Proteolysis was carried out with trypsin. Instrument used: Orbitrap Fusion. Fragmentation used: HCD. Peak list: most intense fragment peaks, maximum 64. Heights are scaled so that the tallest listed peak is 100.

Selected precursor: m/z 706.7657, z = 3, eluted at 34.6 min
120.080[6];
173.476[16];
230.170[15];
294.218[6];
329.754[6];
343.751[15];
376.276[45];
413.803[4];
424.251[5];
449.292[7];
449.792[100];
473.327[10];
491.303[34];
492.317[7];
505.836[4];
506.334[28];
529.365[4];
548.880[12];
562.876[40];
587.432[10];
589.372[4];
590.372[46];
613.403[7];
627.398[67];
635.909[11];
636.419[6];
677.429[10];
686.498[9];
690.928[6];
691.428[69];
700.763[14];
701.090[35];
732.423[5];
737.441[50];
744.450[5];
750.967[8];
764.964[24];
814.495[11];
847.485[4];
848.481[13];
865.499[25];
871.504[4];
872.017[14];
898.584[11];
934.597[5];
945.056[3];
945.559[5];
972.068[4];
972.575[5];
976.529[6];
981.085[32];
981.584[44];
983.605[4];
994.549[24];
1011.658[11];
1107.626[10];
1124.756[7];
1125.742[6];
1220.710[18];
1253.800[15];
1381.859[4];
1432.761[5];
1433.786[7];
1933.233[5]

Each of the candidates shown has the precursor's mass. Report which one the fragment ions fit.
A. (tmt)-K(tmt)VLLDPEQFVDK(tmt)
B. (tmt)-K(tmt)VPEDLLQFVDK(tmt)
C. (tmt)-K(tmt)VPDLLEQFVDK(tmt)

C. For the b and y ions, the match counts are 20 for A, 17 for B and 25 for C.

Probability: 0.99
Assignments: y1 = 376.276 | y2 = 491.303 | y3 = 590.372 | y4 = 737.441 | y5 = 865.499 | y6 = 994.549 | y7 = 1107.626 | y8 = 1220.710 | b1 = 587.432 | b1(2+) = 294.218 | b2 = 686.498 | b2(2+) = 343.751 | b4 = 898.584 | b4(2+) = 449.792 | b5 = 1011.658 | b5(2+) = 506.334 | b6 = 1124.756 | b6(2+) = 562.876 | b7 = 1253.800 | b7(2+) = 627.398 | b8 = 1381.859 | b8(2+) = 691.428 | b9(2+) = 764.964 | b10(2+) = 814.495 | b11(2+) = 872.017 | y5-H2O = 847.485 | y5-NH3 = 848.481 | y5-H2O(2+) = 424.251 | y6-H2O = 976.529 | precursor-H2O(3+) = 700.763 | precursor-NH3(3+) = 701.090 | immonium F = 120.080 | tag ion = 230.170